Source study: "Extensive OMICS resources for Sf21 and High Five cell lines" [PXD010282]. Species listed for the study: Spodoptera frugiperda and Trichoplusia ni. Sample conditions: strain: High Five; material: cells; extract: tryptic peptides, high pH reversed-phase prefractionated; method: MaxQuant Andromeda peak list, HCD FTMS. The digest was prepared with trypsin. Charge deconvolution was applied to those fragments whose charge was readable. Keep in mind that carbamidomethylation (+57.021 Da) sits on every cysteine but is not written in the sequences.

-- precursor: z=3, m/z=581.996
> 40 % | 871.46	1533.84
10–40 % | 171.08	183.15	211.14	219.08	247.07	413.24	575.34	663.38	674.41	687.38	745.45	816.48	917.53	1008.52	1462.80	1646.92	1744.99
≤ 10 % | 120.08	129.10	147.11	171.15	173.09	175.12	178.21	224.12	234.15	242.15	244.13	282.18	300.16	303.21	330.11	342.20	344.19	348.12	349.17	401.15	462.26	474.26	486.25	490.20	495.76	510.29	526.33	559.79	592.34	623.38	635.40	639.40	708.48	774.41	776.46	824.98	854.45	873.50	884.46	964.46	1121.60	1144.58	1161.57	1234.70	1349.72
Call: PLAIDLLHPSPASEKR
Assignment confidence: high, 99%
PTMs: none
Calculated mass: 1742.9679 Da
Explained intensity: 56%
Bond coverage: 12 of 15
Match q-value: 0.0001
From protein: 40S ribosomal protein S27 (LOC118278112, Q962Q3)
Position in protein: 2-17
Species: Spodoptera frugiperda
Measured neutral mass: 1742.966 Da
Ion assignments:
m/z 175.12: y(1)+
m/z 183.15: a(2)+
m/z 211.14: b(2)+
m/z 282.18: b(3)+
m/z 300.16: int AID
m/z 303.21: y(2)+
m/z 344.19: y(6)++
m/z 413.24: int LAID
m/z 495.76: y(9)-H2O++
m/z 510.29: b(5)+
m/z 623.38: b(6)+
m/z 687.38: y(6)+
m/z 774.41: y(7)+
m/z 854.45: y(8)-NH3+
m/z 871.46: y(8)+
m/z 1008.52: y(9)+
m/z 1121.60: y(10)+
m/z 1234.70: y(11)+
m/z 1349.72: y(12)+
m/z 1462.80: y(13)+
m/z 1533.84: y(14)+
m/z 1646.92: y(15)+